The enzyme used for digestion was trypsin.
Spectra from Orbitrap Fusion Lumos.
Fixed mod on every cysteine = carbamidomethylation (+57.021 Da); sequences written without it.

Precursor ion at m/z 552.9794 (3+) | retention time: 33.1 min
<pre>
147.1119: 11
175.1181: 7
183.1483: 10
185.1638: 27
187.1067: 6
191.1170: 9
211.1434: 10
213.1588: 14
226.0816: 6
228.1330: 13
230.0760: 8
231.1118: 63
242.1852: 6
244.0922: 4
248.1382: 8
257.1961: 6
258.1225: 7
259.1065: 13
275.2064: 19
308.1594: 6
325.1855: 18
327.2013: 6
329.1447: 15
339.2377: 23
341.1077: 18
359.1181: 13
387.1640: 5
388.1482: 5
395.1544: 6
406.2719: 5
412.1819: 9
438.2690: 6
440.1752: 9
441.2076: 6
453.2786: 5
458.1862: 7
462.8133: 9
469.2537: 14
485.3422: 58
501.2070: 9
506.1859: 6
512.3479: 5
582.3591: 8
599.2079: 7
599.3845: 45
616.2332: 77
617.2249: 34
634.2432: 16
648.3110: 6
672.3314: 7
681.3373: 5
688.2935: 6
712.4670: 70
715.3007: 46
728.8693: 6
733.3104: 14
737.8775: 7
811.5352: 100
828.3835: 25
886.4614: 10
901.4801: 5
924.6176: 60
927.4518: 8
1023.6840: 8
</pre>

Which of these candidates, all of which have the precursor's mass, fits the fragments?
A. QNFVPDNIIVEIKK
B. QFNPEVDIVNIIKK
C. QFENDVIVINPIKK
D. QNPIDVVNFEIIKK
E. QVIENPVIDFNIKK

C: QFENDVIVINPIKK.

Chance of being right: 0.99
Peak labels: 147.11 y1, 183.15 int PI-CO, 185.16 int VI-CO, 211.14 int PI, 213.16 int VI, 226.08 int EN-H2O, 228.13 int IN, 230.08 int ND, 242.19 int IK, 244.09 int EN, 248.14 a2, 257.20 y2-H2O, 258.12 b2-H2O, 259.11 b2-NH3, 275.21 y2, 325.19 int INP, 327.20 int VIN, 329.14 int NDV, 339.24 int PIK, 341.11 int END-H2O, 359.12 int END, 387.16 b3-H2O, 388.15 b3-NH3, 406.27 y7++, 438.27 int INPI, 453.28 int NPIK, 458.19 int ENDV, 462.81 y8++, 485.34 y4, 501.21 b4-H2O, 506.19 int FEND, 512.35 y9++, 582.36 y5-NH3, 599.38 y5, 616.23 b5-H2O, 634.24 b5, 712.47 y6, 715.30 b6-H2O, 733.31 b6, 811.54 y7, 828.38 b7-H2O, 924.62 y8, 927.45 b8-H2O, 1023.68 y9